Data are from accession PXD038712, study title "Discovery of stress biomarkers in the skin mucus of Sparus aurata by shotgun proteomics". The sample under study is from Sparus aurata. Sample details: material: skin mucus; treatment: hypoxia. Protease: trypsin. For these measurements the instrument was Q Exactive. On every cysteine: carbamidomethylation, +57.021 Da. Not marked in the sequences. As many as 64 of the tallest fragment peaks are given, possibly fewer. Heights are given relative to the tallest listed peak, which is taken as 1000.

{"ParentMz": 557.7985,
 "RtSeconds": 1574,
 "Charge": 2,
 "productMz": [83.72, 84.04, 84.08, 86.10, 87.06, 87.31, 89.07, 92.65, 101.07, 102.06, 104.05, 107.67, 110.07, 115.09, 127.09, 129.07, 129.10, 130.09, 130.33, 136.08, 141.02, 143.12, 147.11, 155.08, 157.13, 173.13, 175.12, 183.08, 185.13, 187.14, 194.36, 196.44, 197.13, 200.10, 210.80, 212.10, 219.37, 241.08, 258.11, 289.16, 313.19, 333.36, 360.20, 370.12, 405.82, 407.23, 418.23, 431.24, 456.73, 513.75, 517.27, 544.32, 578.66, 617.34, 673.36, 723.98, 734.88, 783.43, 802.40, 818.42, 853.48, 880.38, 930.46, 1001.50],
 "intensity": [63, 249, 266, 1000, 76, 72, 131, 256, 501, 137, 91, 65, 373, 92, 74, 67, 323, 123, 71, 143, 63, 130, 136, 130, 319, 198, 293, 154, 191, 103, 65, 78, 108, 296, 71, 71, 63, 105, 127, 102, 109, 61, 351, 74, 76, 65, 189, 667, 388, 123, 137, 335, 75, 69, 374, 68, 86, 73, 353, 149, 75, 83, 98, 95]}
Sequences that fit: {"LAQEELAANR": "almost certain, 99%"}
Modified residues: none; Formula: C46H79N15O17; Monoisotopic mass: 1113.5778 Da; Precursor mass error: +4.1 ppm; Share of listed intensity explained: 54%; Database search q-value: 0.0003; From protein: Early endosome antigen 1 (EEA1, A0A671X967); Position in protein: 1047-1056; Precursor neutral mass: 1113.582 Da; Stretches of unproven order: none
What each peak is: 175.12: y1, 289.16: y2, 360.20: y3, 431.24: y4, 544.32: y5, 673.36: y6, 802.40: y7, 930.46: y8, 1001.50: y9, 185.13: b2, 313.19: b3, 456.73: y8-H2O^2, 157.13: a2, 200.10: AQ internal, 258.11: QE internal, 84.04: immonium E-H2O, 86.10: immonium L/I, 87.06: immonium N, 101.07: immonium Q, 102.06: immonium E